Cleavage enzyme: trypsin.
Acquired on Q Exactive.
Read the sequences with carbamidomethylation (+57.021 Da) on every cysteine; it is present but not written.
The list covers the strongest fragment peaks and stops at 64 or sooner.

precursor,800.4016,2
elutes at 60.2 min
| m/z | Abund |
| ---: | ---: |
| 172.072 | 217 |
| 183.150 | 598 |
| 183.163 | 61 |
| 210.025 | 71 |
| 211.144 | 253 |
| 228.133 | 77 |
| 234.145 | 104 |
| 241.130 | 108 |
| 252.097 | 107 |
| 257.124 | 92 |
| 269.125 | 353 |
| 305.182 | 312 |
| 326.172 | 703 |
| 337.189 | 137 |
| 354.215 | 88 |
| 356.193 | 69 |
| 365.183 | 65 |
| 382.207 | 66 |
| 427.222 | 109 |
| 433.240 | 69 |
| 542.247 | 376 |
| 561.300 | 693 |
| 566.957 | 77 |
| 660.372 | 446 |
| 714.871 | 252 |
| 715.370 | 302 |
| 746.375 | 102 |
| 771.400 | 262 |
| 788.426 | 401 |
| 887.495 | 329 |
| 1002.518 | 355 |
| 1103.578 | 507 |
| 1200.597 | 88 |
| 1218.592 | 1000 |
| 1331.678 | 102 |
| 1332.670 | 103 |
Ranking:
#1 GNPLDTDVQVGAQASK (confident, 99%)
Mods: none
Formula: C66H110N20O26
Calculated monoisotopic mass: 1598.7900 Da
Mass error: -0.9 ppm
Bonds covered: 12 of 15
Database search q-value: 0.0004
Observed mass: 1598.789 Da
Fragment assignments: 172.07 is b2; 183.15 is PL-CO internal; 211.14 is PL internal; 228.13 is VQ internal; 234.15 is y2; 241.13 is a3; 252.10 is b3-NH3; 257.12 is GAQ internal; 269.13 is b3; 305.18 is y3; 326.17 is PLD internal; 354.22 is a4; 356.19 is QVGA internal; 365.18 is b4-NH3; 382.21 is b4; 427.22 is PLDT internal; 433.24 is y4; 542.25 is PLDTD internal; 561.30 is y6; 660.37 is y7; 714.87 is y14(2+); 715.37 is y14(2+) iso1; 771.40 is y8-NH3; 788.43 is y8; 887.50 is y9; 1002.52 is y10; 1103.58 is y11; 1200.60 is y12-H2O; 1218.59 is y12; 1331.68 is y13; 1332.67 is y13 iso1